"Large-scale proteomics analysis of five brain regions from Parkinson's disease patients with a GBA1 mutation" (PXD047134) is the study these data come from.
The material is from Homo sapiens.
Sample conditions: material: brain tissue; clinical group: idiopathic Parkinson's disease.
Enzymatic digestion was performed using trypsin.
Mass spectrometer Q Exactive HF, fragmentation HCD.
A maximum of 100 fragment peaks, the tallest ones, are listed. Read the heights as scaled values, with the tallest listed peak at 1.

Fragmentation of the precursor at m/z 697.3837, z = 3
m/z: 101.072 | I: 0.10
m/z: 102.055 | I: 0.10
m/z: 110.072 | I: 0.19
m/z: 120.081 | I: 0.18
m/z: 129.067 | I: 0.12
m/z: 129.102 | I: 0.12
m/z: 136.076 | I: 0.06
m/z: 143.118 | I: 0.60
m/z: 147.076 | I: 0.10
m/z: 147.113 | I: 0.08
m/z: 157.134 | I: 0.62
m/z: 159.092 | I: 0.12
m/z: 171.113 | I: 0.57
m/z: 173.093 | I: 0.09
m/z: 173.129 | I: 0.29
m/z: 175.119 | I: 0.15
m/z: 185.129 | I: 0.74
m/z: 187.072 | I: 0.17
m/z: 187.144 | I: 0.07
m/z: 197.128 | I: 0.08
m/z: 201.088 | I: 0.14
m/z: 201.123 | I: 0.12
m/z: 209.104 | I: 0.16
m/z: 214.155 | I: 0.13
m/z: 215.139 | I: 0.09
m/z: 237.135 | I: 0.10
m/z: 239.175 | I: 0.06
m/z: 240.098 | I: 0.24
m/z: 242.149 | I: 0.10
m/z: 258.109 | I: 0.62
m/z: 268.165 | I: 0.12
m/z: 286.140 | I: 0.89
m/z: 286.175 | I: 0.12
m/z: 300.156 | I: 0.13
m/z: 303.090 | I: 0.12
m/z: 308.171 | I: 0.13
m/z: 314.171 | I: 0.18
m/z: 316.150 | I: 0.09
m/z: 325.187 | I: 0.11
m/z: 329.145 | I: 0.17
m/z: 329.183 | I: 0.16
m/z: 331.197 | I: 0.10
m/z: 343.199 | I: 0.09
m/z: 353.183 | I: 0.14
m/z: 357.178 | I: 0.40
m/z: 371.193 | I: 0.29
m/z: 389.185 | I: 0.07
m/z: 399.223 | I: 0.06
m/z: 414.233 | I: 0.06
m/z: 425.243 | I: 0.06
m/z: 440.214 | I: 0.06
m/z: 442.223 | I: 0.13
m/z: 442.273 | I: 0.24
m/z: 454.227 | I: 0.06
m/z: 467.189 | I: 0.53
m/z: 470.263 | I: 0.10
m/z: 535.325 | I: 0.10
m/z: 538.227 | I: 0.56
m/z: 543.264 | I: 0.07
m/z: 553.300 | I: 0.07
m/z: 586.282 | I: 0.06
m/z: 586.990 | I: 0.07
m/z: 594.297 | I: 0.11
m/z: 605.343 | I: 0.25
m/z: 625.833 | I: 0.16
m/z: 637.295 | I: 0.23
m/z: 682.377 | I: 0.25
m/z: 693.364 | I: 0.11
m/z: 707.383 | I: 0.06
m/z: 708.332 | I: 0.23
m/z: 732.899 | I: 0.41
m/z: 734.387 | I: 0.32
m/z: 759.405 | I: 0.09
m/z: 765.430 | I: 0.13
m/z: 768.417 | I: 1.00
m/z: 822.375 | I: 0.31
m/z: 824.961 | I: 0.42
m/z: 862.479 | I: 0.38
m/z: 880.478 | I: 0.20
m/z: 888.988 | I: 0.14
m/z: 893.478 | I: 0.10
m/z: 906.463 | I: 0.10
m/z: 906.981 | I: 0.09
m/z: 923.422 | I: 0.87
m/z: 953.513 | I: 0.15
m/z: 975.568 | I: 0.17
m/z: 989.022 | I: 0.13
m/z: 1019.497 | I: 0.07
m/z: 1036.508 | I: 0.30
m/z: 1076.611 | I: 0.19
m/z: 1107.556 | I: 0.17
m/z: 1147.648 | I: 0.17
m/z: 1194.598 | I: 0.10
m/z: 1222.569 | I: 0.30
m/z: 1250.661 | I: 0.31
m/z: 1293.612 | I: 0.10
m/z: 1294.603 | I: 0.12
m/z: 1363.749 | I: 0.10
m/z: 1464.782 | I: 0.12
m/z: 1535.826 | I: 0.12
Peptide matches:
  LAEQIATLCATLKEYPAVR | 0.99
Molecular formula: C93H156N24O28S | Calculated monoisotopic mass: 2089.1242 Da | Mass error: +2.4 ppm | Bonds covered: 16 of 18 | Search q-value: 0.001 | Organism: Homo sapiens | Measured neutral mass: 2089.129 Da | Order taken from the database: P16-V18
Peak labels: y14^2+ (768.42) | b2 (185.13) | a2 (157.13) | y15^2+ (824.96) | y13^2+ (732.90) | y7 (862.48) | y6 (734.39) | y11 (1250.66) | EQI internal (371.19) | y5 (605.34) | y12^2+ (682.38) | y4 (442.27) | y16-NH3^2+ (880.48) | y9 (1076.61) | b3 (314.17) | AEQ internal (329.15) | y8 (975.57) | y10 (1147.65) | y11^2+ (625.83) | y17^2+ (953.51) | y1 (175.12) | EQI-H2O internal (353.18) | y16^2+ (888.99) | y18^2+ (989.02) | y13 (1464.78) | y14 (1535.83) | PAV internal (268.17) | a3 (286.18) | y12 (1363.75) | imm Q (101.07) | imm E (102.06) | y14-H2O^2+ (759.41) | ATLC internal (389.19) | QIAT internal (414.23) | imm Y (136.08)